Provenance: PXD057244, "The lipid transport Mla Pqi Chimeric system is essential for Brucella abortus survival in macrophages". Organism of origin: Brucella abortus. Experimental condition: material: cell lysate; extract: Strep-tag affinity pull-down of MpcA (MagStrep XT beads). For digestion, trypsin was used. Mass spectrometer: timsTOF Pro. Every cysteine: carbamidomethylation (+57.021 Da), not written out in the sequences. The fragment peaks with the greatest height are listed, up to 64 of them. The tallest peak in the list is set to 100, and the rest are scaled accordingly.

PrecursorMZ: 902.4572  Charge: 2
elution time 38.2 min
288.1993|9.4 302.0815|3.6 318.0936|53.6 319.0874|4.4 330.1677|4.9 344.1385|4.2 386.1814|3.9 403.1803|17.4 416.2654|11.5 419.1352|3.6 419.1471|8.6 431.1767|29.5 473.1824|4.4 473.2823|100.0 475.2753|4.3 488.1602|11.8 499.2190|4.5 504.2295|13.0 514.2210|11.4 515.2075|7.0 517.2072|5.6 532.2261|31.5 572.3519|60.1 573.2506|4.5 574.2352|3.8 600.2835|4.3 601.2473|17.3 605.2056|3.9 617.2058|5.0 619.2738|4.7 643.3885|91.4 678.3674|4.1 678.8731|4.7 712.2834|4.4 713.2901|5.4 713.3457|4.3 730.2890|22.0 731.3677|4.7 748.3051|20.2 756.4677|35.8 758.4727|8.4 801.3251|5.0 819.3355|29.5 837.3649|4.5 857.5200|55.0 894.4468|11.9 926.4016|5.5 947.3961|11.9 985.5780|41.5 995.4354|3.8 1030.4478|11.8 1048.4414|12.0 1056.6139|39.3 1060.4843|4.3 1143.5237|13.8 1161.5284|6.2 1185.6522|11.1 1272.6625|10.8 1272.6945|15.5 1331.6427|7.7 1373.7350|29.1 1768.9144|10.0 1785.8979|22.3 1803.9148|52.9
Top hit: SDDITSEAQTIAVGQLR, 99%
Explained intensity: 80%; Bond coverage: 13 of 16; Neutral mass: 1802.900 Da; Stretches of unproven order: S1-D3, L16-R17
Explained peaks: y2 at 288.1993; b3 at 318.0936; int(DIT) at 330.1677; a4 at 403.1803; y3 at 416.2654; b4 at 431.1767; y4 at 473.2823; a5 at 504.2295; b5 at 532.2261; y5 at 572.3519; b6-H2O at 601.2473; y6 at 643.3885; y13-H2O++ at 678.3674; y13-H2O++ isotope at 678.8731; b7-H2O at 730.2890; b7 at 748.3051; y7 at 756.4677; b8-H2O at 801.3251; b8 at 819.3355; y8 at 857.5200; b9 at 947.3961; y9 at 985.5780; b10 at 1048.4414; y10 at 1056.6139; b11-H2O at 1143.5237; b11 at 1161.5284; y11 at 1185.6522; y12 at 1272.6945; b13 at 1331.6427; y13 at 1373.7350; precursor at 1803.9148